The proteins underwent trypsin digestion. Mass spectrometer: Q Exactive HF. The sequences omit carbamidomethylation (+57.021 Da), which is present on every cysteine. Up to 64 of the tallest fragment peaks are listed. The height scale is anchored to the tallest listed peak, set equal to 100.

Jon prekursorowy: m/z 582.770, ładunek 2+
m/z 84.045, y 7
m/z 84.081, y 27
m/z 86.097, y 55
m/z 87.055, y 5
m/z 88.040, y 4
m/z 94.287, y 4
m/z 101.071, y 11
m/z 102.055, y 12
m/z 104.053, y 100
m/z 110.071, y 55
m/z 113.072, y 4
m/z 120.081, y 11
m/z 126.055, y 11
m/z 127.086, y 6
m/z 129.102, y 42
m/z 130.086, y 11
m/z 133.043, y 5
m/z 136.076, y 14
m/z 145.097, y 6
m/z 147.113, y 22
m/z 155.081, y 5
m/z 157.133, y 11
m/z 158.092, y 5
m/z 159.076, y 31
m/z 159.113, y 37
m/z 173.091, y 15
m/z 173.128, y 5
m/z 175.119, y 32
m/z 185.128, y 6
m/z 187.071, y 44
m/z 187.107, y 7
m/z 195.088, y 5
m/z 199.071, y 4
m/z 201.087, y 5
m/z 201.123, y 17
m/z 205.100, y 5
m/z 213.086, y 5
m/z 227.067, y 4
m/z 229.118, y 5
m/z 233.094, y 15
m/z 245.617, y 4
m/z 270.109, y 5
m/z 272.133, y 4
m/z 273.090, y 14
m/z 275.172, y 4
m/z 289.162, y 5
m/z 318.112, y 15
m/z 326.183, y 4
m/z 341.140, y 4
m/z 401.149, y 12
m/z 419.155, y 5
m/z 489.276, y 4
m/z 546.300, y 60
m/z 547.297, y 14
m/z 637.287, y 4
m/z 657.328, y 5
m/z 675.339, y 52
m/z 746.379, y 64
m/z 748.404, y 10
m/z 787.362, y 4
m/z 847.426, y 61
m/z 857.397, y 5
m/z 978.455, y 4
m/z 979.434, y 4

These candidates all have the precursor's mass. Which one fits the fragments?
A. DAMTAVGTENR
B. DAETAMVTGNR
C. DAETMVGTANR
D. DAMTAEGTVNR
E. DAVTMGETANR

DAMTAEGTVNR (D). The matched b and y ions number 9 for A, 5 for B, 4 for C, 11 for D and 4 for E.

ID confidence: very high
Fragment annotation: 175.119: y1 | 289.162: y2 | 489.276: y4 | 546.300: y5 | 675.339: y6 | 746.379: y7 | 847.426: y8 | 978.455: y9 | 187.071: b2 | 318.112: b3 | 419.155: b4 | 158.092: y1-NH3 | 272.133: y2-NH3 | 657.328: y6-H2O | 401.149: b4-H2O | 88.040: a1 | 159.076: a2 | 145.097: internal TA-CO | 155.081: internal TA-H2O | 173.091: internal TA | 173.128: internal TV-CO | 201.087: internal AE | 201.123: internal TV | 205.100: internal MT-CO | 233.094: internal MT | 84.045: immonium E-H2O | 87.055: immonium N | 102.055: immonium E | 104.053: immonium M